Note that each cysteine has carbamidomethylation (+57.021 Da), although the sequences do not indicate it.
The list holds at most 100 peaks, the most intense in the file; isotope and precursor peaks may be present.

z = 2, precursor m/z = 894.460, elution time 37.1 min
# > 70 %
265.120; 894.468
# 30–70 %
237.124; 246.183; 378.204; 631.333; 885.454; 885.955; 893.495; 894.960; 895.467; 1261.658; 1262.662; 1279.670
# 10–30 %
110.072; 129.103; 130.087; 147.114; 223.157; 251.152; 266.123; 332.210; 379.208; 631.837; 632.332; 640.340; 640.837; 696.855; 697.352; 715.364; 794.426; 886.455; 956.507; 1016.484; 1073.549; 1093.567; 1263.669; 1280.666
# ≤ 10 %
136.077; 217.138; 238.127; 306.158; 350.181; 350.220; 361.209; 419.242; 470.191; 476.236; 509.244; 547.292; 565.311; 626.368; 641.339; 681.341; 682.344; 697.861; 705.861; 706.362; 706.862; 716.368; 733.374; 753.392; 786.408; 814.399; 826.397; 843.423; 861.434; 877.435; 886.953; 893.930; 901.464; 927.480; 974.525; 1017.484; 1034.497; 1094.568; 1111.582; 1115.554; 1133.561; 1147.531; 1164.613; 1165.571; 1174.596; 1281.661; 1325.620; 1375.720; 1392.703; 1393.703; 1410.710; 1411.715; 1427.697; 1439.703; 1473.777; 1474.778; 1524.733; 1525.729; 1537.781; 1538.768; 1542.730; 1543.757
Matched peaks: 110.072 (imm. H), 129.103 (y(1)-H2O), 130.087 (y(1)-NH3), 136.077 (imm. Y), 147.114 (y(1)), 223.157 (HL-CO internal), 237.124 (a(2)), 238.127 (a(2)+i), 246.183 (y(2)), 251.152 (HL internal), 265.120 (b(2)), 266.123 (b(2)+i), 306.158 (PAH internal), 361.209 (y(3)), 378.204 (b(3)), 379.208 (HLQ internal), 419.242 (PAHL internal), 476.236 (y(4)), 509.244 (b(4)), 547.292 (y(10)-H2O^2), 631.333 (y(12)-H2O^2), 631.837 (y(12)-H2O^2+i), 640.340 (y(12)^2), 640.837 (y(12)^2+i), 641.339 (y(12)^2+2i), 696.855 (y(13)-H2O^2), 697.352 (y(13)-NH3^2), 705.861 (y(13)^2), 706.362 (y(13)^2+i), 706.862 (y(13)^2+2i), 715.364 (y(7)-H2O), 716.368 (y(7)-H2O+i), 733.374 (y(7)), 753.392 (y(14)-H2O^2), 814.399 (b(7)), 843.423 (y(8)-H2O), 861.434 (y(8)), 885.454 (parent-H2O^2), 885.955 (parent-NH3^2), 886.455 (parent-NH3^2+i), 886.953 (parent-NH3^2+2i), 927.480 (b(8)), 956.507 (y(9)-H2O), 974.525 (y(9)), 1093.567 (y(10)-H2O), 1094.568 (y(10)-H2O+i), 1111.582 (y(10)), 1164.613 (y(11)-H2O), 1261.658 (y(12)-H2O), 1262.662 (y(12)-H2O+i), 1263.669 (y(12)-H2O+2i), 1279.670 (y(12)), 1280.666 (y(12)+i), 1281.661 (y(12)+2i), 1392.703 (y(13)-H2O), 1393.703 (y(13)-H2O+i), 1410.710 (y(13)), 1411.715 (y(13)+i), 1427.697 (b(13)), 1524.733 (b(14)-H2O), 1525.729 (b(14)-H2O+i), 1542.730 (b(14))
Best candidate: TYIMPAHLQTGVDDVK
Est. probability: 99%
PTMs: none
Intensity explained: 70%
Bond coverage: 11 of 15
Source protein: Phenylethanolamine N-methyltransferase (PNMT, P11086)
Location: 255-270

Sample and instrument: The sample originates from Homo sapiens. Cleaved with trypsin. Fragmentation used: HCD.